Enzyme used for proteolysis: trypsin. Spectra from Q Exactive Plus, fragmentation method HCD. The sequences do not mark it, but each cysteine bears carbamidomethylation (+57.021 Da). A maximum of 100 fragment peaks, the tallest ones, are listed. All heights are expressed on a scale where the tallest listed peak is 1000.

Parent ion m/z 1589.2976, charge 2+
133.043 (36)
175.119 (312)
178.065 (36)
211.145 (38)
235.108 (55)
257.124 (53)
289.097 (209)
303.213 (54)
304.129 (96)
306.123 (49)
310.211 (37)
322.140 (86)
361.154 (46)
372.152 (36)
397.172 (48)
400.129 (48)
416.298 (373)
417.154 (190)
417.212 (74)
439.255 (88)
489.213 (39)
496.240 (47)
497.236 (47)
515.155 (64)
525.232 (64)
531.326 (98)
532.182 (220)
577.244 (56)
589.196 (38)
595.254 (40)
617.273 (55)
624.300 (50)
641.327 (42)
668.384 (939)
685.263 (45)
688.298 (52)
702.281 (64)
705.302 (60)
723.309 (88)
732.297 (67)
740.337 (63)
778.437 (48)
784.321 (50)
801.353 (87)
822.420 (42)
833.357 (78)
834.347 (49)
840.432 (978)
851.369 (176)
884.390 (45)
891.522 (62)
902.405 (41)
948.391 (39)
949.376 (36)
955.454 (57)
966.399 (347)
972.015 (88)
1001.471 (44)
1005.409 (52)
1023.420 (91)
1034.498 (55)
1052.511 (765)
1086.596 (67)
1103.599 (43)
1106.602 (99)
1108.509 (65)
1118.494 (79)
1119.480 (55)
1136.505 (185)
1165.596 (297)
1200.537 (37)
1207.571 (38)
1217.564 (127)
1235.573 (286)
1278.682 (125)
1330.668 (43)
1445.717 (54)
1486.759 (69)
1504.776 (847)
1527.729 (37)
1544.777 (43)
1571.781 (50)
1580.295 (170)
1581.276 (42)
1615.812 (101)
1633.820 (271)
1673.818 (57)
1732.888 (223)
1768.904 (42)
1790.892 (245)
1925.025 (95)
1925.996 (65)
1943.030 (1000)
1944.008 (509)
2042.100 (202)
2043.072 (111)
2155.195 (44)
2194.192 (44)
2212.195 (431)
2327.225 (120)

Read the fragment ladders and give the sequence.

Converting the precursor at m/z 1589.2976 (2+) to neutral mass gives 3176.581 Da.

y series, C-terminal end first, starting from the mass of water plus a proton (19.018):
y1 175.119: +156.101 = R
y2 303.213: +128.094 = K
y3 416.298: +113.085 = L/I
y4 531.326: +115.028 = D
y5 668.384: +137.058 = H
y7 840.432: +172.048 = perhaps D + G (order unknown)
y8 955.454: +115.022 = D
y9 1052.511: +97.057 = P
y10 1165.596: +113.085 = L/I
y11 1278.682: +113.086 = L/I
y13 1504.776: +226.094 = perhaps E + P (order unknown)
y14 1633.820: +129.044 = E
y15 1732.888: +99.068 = V
y17 1943.030: +210.142 = perhaps L/I + P (order unknown)
y18 2042.100: +99.070 = V
y20 2212.195: +170.095 = perhaps A + V, or G + L/I (order unknown)
y21 2327.225: +115.030 = perhaps D
Final y -> MH+: 850.36 = a gap of unknown composition

Take a proton (1.007) as the start and read the b series from the N-terminus:
b2 235.108: +234.101 = perhaps A + Y, or F + S, or H + P (order unknown)
b3 322.140: +87.032 = S
b5 595.254: +273.114 = perhaps C(+57.02) + L/I, or S + W (order unknown)
b6 723.309: +128.055 = Q
b7 851.369: +128.060 = Q
b8 966.399: +115.030 = perhaps D
b9 1023.420: +57.021 = G
b10 1136.505: +113.085 = L/I
b11 1235.573: +99.068 = V
b13 1445.717: +210.144 = perhaps L/I + P (order unknown)
b14 1544.777: +99.060 = V
b15 1673.818: +129.041 = E

These steps get as far as <234.101>S<273.114>QQ<115.030>GLV<210.144>VE<226.094>LLPD<172.048>HDLKR, leaving the gaps open. I and L are not distinguished.

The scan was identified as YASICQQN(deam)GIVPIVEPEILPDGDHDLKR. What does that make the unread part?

234.101 Da is YA, whose residues add up to 234.100.
273.114 Da is IC(cam), whose residues add up to 273.115.
115.030 Da is N(deam), whose residues add up to 115.027.
210.144 Da is PI, whose residues add up to 210.137.
226.094 Da is PE, whose residues add up to 226.095.
172.048 Da is GD, whose residues add up to 172.048.
Its calculated mass is 3176.581 Da, and the precursor gives 3176.581.

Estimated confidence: firm
Peak labels: 1943.030 (y17+), 840.432 (y7+), 668.384 (y5+), 1504.776 (y13+), 1052.511 (y9+), 2212.195 (y20+), 416.298 (y3+), 966.399 (b8+), 175.119 (y1+), 1165.596 (y10+), 1235.573 (b11+), 1633.820 (y14+), 1732.888 (y15+), 532.182 (internal CQQN(deam)), 289.097 (internal CQ), 2042.100 (y18+), 417.154 (internal CQQ), 1136.505 (b10+), 851.369 (b7+), 1580.295 (p-H2O++), 1217.564 (b11-H2O+), 1278.682 (y11+), 2327.225 (y21+), 1615.812 (y14-H2O+), 1106.602 (y20++), 531.326 (y4+), 304.129 (b3-H2O+), 1925.025 (y17-H2O+), 1023.420 (b9+), 972.015 (y17++), 439.255 (internal PIVE), 723.309 (b6+), 322.140 (b3+), 1118.494 (b10-H2O+), 833.357 (b7-H2O+), 417.212 (b4-H2O+), 1486.759 (y13-H2O+), 1925.996 (y17-NH3+), 1108.509 (a10+), 705.302 (b6-H2O+), 955.454 (y8+), 1673.818 (b15+), 577.244 (b5-H2O+), 235.108 (b2+), 1034.498 (y9-H2O+), 1119.480 (b10-NH3+), 1445.717 (b13+), 303.213 (y2+), 257.124 (internal QQ), 1005.409 (b9-H2O+), 834.347 (b7-NH3+), 361.154 (internal SIC), 2194.192 (y20-H2O+), 1544.777 (b14+), 822.420 (y7-H2O+), 595.254 (b5+), 948.391 (b8-H2O+), 489.213 (internal SICQ), 211.145 (internal PI), 1207.571 (a11+), 310.211 (internal IVP), 133.043 (imm. C(cam)), 949.376 (b8-NH3+), 372.152 (internal QQN(deam))